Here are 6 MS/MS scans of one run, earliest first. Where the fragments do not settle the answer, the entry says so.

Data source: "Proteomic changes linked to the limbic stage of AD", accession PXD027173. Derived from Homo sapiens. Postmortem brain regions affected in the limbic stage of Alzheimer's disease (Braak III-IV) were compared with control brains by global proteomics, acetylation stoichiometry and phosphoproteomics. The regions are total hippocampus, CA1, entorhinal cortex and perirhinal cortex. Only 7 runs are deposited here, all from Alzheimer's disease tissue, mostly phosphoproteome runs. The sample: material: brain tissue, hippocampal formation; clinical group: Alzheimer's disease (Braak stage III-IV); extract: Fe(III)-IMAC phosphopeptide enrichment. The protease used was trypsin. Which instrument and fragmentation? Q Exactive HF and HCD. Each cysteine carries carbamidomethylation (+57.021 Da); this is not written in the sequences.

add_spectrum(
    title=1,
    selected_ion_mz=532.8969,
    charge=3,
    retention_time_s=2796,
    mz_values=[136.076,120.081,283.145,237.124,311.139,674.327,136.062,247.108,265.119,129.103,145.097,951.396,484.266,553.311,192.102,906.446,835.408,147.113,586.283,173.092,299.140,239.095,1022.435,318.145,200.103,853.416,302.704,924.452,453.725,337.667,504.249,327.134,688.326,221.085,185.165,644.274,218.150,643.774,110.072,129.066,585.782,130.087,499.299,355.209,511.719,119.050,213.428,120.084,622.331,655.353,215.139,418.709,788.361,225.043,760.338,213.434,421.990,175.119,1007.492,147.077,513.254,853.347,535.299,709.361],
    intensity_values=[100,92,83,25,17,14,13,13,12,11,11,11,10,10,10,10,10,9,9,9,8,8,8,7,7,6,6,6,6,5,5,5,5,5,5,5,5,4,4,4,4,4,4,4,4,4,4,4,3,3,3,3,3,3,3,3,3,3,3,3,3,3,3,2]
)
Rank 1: FYYTAGSSS[Phospho]PTHAK
ID confidence: 0.75
Alternatives: FYYTAGSS[Phospho]SPTHAK (prob. 0.15); FYYTAGS[Phospho]SSPTHAK (prob. 0.10)
Explained peaks, taking the likeliest candidate:
immonium H 110.072
immonium F 120.081
internal AG 129.066
y1-H2O 129.103
y1-NH3 130.087
immonium Y 136.076
internal TA-CO 145.097
y1 147.113
internal TA 173.092
y2 218.150
internal YT-CO 237.124
internal YT-H2O 247.108
internal YT 265.119
a2 283.145
internal YY-CO 299.140
b2 311.139
internal YY 327.134
y3 355.209
y10++ 511.719
y11-H3PO4++ 513.254
y5-H2O 535.299
y5 553.311
y6-H3PO4 622.331
y12++ 643.774
y12++ isotope 644.274
y7-H3PO4 709.361
y9-H3PO4 853.416
y10-H3PO4 924.452
y9 951.396
y10 1022.435

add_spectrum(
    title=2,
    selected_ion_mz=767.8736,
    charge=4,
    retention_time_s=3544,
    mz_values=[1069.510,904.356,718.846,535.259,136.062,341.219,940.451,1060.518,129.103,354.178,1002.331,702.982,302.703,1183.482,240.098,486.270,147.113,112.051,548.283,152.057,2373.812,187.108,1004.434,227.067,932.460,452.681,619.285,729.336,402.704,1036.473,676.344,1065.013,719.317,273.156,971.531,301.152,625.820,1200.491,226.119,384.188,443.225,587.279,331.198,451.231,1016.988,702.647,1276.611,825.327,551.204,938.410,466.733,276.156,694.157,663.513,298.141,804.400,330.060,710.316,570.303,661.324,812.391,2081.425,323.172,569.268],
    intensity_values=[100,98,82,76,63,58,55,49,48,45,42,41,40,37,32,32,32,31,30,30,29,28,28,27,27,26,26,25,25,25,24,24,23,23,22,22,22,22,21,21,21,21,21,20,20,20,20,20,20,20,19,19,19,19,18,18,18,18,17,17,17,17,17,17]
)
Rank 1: GSGVAQSPQQPPPQQQQQQPPQQPT[Phospho]PPK
ID confidence: 0.90
Explained peaks:
y1-H2O 129.103
y1 147.113
a4 273.156
b4 301.152
internal QPP 323.172
y3 341.219
b5-H2O 354.178
internal AQSP 384.188
internal PQQP 451.231
y9-H3PO4++ 486.270
y9++ 535.259
internal PQQPP 548.283
b7-H2O 569.268
b7 587.279
y5 619.285
internal PPPQQQ 676.344
y6-H2O 729.336
b9 812.391
b10 940.451
y9-H3PO4 971.531
y18++ 1065.013
y9 1069.510
y22-NH3++ 1276.611

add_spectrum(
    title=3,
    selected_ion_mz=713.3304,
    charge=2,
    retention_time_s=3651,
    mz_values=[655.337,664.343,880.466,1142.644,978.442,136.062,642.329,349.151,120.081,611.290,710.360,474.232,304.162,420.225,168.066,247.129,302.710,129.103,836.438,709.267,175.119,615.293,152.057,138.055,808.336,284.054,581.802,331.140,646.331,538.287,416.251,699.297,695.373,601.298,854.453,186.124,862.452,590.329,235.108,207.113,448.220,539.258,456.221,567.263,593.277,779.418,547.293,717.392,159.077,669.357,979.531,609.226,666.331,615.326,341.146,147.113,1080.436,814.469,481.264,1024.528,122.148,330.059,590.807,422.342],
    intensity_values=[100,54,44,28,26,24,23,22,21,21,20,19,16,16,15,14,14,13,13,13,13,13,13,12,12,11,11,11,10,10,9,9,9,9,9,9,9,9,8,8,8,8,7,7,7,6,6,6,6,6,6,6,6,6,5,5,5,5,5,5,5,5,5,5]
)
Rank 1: FSNVGLVHTS[Phospho]ER
ID confidence: 0.90
Alternatives: FSNVGLVHT[Phospho]SER (prob. 0.10)
Explained peaks, taking the likeliest candidate:
immonium F 120.081
y1 175.119
a2 207.113
b2 235.108
y2 304.162
b3-H2O 331.140
b3 349.151
a4 420.225
b4 448.220
y4-H3PO4 474.232
y9++ 539.258
y10-H3PO4++ 547.293
y11-H3PO4++ 590.807
b6-NH3 601.298
y5-H3PO4 611.290
precursor-H3PO4++ 664.343
y5 709.267
y6-H3PO4 710.360
b7 717.392
y6 808.336
b8-H2O 836.438
b8 854.453
y8-H3PO4 880.466
y8 978.442
y9-H3PO4 979.531
b10-H3PO4 1024.528

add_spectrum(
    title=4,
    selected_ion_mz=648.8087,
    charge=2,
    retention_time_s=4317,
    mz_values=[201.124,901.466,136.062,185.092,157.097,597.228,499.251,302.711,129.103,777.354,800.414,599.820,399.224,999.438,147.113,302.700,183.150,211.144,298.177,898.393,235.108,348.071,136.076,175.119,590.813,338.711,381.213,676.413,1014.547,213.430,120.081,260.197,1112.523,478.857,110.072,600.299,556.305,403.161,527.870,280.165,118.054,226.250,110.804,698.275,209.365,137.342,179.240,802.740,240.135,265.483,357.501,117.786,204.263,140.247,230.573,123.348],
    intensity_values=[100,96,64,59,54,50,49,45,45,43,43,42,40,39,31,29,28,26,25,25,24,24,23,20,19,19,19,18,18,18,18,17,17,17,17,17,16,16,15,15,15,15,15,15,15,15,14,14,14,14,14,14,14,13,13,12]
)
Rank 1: SPITSLTPGES[Phospho]K
ID confidence: 0.99
Explained peaks:
y1-H2O 129.103
y1 147.113
a2 157.097
internal PI-CO 183.150
b2 185.092
internal SL 201.124
internal PI 211.144
b3-H2O 280.165
b3 298.177
b4-H2O 381.213
b4 399.224
y5-H3PO4 499.251
y11-H3PO4++ 556.305
y5 597.228
precursor-H3PO4++ 599.820
y6-H3PO4 600.299
y6 698.275
y8-H3PO4 800.414
y8 898.393
y9-H3PO4 901.466
y9 999.438
y10-H3PO4 1014.547
y10 1112.523

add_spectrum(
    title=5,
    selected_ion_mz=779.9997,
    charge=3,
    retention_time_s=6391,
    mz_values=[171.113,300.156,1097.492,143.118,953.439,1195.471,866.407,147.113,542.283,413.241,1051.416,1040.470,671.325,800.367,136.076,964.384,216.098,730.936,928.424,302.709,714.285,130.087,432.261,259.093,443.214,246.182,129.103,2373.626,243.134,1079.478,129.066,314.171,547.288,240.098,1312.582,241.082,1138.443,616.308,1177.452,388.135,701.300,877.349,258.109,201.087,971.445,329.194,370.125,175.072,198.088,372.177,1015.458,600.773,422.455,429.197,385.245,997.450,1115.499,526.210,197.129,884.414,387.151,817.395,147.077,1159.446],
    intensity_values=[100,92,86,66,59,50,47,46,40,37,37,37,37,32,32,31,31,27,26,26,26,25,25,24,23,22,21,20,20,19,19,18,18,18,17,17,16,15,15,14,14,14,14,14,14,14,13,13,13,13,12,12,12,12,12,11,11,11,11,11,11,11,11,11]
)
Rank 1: VAELEEEQSQGSSSYS[Phospho]DWVK
ID confidence: 0.99
Explained peaks:
y1-H2O 129.103
y1-NH3 130.087
immonium Y 136.076
a2 143.118
internal SS-CO 147.077
y1 147.113
b2 171.113
internal SS 175.072
internal QS-H2O 198.088
internal AE 201.087
internal QS 216.098
internal EQ-H2O 240.098
internal EE-H2O 241.082
internal EL 243.134
y2 246.182
internal EQ 258.109
internal EE 259.093
b3 300.156
internal AEL 314.171
internal EEE-H2O 370.125
internal ELE 372.177
a4 385.245
internal EEQ 387.151
internal EEE 388.135
b4 413.241
y3 432.261
internal AELE 443.214
y8++ 526.210
b5 542.283
y4 547.288
y5-H3PO4 616.308
b6 671.325
y5 714.285
b7 800.367
y7-H3PO4 866.407
y6 877.349
b8 928.424
y8-H3PO4 953.439
y7 964.384
b9-H2O 997.450
b9 1015.458
y9-H3PO4 1040.470
y8 1051.416
y10-H3PO4 1097.492
y9 1138.443
y10-H2O 1177.452
y10 1195.471
y12-H3PO4 1312.582

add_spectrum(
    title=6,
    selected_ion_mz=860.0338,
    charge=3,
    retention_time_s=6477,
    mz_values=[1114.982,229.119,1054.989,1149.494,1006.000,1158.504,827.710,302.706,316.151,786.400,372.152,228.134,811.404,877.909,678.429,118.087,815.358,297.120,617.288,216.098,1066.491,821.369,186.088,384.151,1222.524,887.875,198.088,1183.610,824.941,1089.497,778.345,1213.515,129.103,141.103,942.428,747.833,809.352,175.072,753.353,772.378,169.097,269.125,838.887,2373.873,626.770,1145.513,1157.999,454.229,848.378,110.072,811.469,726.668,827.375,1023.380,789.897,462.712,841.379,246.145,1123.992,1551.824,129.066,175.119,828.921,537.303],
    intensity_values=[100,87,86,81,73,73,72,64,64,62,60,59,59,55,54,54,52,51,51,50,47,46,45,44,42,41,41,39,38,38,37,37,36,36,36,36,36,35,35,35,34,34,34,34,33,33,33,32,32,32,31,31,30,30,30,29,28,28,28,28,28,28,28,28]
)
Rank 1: SSQS[Phospho]PQELFEISRPQS[Phospho]PESER
ID confidence: 0.85
Alternatives: SSQS[Phospho]PQELFEIS[Phospho]RPQSPESER (prob. 0.15)
Explained peaks, taking the likeliest candidate:
b2 175.072
y1 175.119
b4-H3PO4 372.152
y5 617.288
y10++ 626.770
y12++ 747.833
y13-H3PO4++ 772.378
y13++ 821.369
precursor-H3PO4+++ 827.375
precursor-H3PO4+++ isotope 827.710
y14-H3PO4++ 828.921
y14++ 877.909
y15++ 942.428
y17-H3PO4++ 1006.000
y17++ 1054.989
y18-H3PO4++ 1089.497